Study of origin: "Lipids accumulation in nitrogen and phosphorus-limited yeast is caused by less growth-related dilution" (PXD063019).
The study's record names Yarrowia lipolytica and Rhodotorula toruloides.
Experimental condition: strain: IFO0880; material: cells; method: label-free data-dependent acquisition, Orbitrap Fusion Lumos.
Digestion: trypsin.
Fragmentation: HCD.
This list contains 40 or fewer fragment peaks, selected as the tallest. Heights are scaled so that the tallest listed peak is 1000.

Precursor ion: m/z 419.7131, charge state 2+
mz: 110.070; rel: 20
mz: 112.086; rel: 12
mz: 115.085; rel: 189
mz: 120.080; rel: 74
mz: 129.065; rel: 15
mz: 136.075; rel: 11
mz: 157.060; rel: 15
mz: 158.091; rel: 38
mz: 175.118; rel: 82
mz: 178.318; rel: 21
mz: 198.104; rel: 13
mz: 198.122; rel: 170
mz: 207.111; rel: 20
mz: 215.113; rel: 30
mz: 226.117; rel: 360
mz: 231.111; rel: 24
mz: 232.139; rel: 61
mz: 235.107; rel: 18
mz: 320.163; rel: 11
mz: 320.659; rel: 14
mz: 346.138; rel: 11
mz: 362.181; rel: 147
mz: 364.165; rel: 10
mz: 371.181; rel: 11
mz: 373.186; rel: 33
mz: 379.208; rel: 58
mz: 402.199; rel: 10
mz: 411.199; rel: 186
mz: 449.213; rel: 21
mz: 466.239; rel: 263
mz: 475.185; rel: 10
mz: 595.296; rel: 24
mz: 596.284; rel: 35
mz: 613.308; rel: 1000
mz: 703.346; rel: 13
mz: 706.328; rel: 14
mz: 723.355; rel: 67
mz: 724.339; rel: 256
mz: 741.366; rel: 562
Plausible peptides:
#1 PQFSFGR: 0.99
Formula: C39H55N11O10 | Calculated mass: 837.4133 Da | Precursor error: -2.0 ppm | Intensity explained: 90% | Backbone bonds with an ion: 6 of 6 | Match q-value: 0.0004 | Observed mass: 837.412 Da | Peptide ends: one end was not made by the enzyme
Annotated peaks: y5 613.308, y6 741.366, b2 226.117, y4 466.239, y6-NH3 724.339, precursor-NH3 2+ 411.199, a2 198.122, y3-NH3 362.181, y1 175.118, immonium F 120.080, y6-H2O 723.355, y2 232.139, y3 379.208, y1-NH3 158.091, y5-NH3 596.284, b3 373.186, y2-NH3 215.113, y5-H2O 595.296, y4-NH3 449.213, int. FS-CO 207.111, int. FS 235.107, immonium R-NH3 112.086